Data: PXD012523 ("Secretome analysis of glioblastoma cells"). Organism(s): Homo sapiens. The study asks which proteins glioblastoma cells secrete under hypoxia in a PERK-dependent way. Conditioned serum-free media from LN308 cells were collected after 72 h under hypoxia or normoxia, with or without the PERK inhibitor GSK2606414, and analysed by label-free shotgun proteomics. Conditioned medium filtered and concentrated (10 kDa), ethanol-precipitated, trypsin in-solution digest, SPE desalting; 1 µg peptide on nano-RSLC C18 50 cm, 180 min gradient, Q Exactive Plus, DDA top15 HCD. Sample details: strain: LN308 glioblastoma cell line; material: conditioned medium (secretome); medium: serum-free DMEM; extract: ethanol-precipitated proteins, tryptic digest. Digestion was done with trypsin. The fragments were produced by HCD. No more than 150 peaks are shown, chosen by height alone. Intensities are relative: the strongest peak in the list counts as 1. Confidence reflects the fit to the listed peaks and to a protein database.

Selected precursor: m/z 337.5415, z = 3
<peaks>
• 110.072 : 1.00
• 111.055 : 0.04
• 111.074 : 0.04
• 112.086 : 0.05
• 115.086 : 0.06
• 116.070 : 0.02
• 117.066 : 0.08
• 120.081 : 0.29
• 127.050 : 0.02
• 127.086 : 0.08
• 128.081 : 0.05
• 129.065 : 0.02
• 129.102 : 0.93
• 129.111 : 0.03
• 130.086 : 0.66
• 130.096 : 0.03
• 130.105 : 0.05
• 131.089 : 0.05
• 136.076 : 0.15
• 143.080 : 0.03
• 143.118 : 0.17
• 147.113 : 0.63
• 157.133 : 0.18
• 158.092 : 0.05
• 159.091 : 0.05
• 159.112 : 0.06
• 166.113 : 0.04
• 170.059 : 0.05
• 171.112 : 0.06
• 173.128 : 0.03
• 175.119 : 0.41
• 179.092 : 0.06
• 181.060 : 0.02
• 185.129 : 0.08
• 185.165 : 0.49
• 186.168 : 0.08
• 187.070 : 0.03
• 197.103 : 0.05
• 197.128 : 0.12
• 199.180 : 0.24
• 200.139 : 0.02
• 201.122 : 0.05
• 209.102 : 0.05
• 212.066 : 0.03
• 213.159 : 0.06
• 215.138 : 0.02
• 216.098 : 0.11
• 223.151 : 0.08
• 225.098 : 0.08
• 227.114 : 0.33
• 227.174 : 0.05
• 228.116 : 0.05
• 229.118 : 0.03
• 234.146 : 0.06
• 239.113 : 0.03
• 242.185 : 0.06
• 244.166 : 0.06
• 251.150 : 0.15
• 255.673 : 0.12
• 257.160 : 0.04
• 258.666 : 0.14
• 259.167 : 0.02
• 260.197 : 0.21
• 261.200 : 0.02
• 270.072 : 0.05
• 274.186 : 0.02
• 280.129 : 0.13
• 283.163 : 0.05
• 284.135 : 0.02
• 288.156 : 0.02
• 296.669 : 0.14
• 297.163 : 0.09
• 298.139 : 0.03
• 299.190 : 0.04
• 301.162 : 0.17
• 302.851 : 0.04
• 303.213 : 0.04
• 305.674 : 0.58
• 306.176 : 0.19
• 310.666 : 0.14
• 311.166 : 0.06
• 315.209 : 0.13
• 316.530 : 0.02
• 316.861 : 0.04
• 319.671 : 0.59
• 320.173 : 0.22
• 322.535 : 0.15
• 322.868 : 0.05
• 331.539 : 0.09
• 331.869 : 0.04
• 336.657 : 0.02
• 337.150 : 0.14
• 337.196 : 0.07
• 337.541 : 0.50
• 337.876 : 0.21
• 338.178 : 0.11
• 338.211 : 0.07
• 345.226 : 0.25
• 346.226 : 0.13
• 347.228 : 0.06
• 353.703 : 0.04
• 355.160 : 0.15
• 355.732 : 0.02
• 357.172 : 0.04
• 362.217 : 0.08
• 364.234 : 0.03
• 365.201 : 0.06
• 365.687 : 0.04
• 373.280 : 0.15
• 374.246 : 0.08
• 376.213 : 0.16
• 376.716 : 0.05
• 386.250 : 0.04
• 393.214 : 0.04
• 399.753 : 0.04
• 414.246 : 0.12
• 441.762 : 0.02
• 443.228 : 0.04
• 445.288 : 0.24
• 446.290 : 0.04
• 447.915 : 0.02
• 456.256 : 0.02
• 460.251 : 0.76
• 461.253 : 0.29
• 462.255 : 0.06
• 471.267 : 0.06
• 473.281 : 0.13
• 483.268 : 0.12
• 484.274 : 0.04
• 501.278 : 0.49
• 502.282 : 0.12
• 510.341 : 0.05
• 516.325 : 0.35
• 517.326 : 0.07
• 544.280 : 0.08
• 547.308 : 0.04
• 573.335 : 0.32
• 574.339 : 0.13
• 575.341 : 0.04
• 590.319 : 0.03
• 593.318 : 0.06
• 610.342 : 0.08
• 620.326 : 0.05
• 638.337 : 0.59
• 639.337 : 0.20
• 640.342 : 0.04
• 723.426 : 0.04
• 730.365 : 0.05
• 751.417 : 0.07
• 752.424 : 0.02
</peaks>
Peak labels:
147.113 → y1 +K
260.197 → y2 +I
373.280 → y3 +L
510.341 → y4 +H
255.673 → y4^2
299.190 → y5^2 +S
355.732 → y6^2 +L
301.162 → b2 +(+57.02)-SR
414.246 → b3 +L
501.278 → b4 +S
638.337 → b5 +H
319.671 → b5^2
751.417 → b6 +L
376.213 → b6^2
129.102 → y1-18
130.086 → y1-17
242.185 → y2-18
284.135 → b2-17
483.268 → b4-18
620.326 → b5-18
310.666 → b5-18^2
117.066 → a1
386.250 → a3
473.281 → a4
610.342 → a5
723.426 → a6
331.539 → precursor-18^3
337.541 → precursor^3
364.234 → int(HLI)
110.072 → imm H
112.086 → imm R-17
111.074 → imm H iso1
131.089 → y1-17 iso1
261.200 → y2 iso1
311.166 → b5-18^2 iso1
320.173 → b5^2 iso1
337.876 → precursor^3 iso1
338.211 → precursor^3 iso2
376.716 → b6^2 iso1
484.274 → b4-18 iso1
502.282 → b4 iso1
639.337 → b5 iso1
640.342 → b5 iso2
752.424 → b6 iso1
Proposed peptides:
1) (+57.02)-SRLSHLIK, probability 0.55